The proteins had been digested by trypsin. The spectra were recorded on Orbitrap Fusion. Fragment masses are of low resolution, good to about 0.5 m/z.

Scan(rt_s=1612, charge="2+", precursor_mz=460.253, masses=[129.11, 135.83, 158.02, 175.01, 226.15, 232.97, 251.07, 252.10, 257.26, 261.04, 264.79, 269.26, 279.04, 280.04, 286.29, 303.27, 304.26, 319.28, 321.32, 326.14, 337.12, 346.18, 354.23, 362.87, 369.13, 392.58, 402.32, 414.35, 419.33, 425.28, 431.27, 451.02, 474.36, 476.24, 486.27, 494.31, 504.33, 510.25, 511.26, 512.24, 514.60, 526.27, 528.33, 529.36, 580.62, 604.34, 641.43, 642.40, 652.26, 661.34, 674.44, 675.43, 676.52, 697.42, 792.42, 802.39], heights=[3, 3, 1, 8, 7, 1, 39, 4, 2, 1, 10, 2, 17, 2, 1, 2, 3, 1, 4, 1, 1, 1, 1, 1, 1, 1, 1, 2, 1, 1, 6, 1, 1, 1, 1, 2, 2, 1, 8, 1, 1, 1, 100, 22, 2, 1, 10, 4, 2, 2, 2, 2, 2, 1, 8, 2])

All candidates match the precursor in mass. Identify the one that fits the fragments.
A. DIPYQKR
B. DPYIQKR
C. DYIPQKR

Answer: C
Ion matches (b and y): 6 for A, 5 for B and 10 for C.

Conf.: 99%
Ion assignments:
y1: 175.01
y3: 431.27
y4: 528.33
y4^2+: 264.79
y5: 641.43
y5^2+: 321.32
b2: 279.04
y4-NH3: 511.26
a2: 251.07
y4-NH3 13C: 512.24
y4 13C: 529.36
y5 13C: 642.40